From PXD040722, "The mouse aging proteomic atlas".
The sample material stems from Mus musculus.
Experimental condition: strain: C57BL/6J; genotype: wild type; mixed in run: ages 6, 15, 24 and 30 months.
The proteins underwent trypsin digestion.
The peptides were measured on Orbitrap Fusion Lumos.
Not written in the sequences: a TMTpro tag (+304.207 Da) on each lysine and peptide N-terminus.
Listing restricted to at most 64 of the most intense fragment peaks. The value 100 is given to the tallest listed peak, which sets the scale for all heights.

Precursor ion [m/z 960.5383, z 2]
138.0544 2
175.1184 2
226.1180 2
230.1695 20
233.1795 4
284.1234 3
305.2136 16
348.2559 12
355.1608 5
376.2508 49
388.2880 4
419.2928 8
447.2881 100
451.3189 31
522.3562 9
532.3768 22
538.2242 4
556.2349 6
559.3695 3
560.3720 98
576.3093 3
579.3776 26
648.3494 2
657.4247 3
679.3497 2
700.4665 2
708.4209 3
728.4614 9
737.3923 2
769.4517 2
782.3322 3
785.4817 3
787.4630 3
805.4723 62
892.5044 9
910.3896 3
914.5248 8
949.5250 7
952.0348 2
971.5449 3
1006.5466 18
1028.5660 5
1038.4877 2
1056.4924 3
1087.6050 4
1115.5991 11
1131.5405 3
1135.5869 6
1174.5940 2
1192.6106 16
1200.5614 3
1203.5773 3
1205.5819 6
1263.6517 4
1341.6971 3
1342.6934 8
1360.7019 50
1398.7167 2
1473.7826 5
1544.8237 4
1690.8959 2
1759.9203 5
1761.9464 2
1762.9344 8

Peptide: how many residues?
Number of residues: 15.

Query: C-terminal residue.
Lysine, i.e. K.

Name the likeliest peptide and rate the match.
AALPAGEGGSPEGAK - secure

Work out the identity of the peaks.
internal-PAG: 226.1180
internal-PEG: 284.1234
cleaved tag: 305.2136
a1: 348.2559
internal-PAGE: 355.1608
b1: 376.2508
a2: 419.2928
b2: 447.2881
y1: 451.3189
y2: 522.3562
a3: 532.3768
b3: 560.3720
y3: 579.3776
b4: 657.4247
a5: 700.4665
y4: 708.4209
b5: 728.4614
y13(2+): 737.3923
b6: 785.4817
y5-18: 787.4630
y5: 805.4723
y6: 892.5044
b7: 914.5248
y7: 949.5250
b8: 971.5449
y8: 1006.5466
b9: 1028.5660
a10: 1087.6050
b10: 1115.5991
y9: 1135.5869
y10-18: 1174.5940
y10: 1192.6106
y11: 1263.6517
b12: 1341.6971
y12-18: 1342.6934
y12: 1360.7019
b13: 1398.7167
y13: 1473.7826
y14: 1544.8237

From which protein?
Amphiphysin (Amph, Q7TQF7), residues 491 to 505; number of other genes with the same peptide: 1.

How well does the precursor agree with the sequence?
The calculated m/z equals 960.5377; accordingly, the error equals +0.6 ppm.